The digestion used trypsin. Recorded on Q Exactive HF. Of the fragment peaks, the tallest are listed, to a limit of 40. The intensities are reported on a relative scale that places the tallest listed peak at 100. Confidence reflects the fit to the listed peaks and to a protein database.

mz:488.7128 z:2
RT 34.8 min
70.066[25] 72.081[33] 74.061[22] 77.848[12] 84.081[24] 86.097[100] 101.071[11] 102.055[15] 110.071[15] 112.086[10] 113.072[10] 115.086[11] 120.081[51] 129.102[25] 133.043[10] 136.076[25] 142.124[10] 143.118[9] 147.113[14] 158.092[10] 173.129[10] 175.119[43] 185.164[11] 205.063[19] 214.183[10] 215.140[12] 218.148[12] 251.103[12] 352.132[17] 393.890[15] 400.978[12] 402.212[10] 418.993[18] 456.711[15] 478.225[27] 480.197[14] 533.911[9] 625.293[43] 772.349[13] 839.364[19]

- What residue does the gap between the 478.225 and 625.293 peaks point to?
  Delta = 147.068; match: phenylalanine (F) (residue mass 147.068).

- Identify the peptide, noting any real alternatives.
  M[+15.9949]GFFSTDR
Match probability: 0.99
Next best: none found

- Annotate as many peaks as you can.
  175.119 -> y1, 478.225 -> y4, 625.293 -> y5, 205.063 -> b2, 352.132 -> b3, 158.092 -> y1-NH3, 456.711 -> prec-CH4SO(2+), 480.197 -> prec-NH3(2+), 74.061 -> immonium T, 112.086 -> immonium R-NH3, 120.081 -> immonium F

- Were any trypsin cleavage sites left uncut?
  There are none.

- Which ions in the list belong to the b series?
  b2 and b3.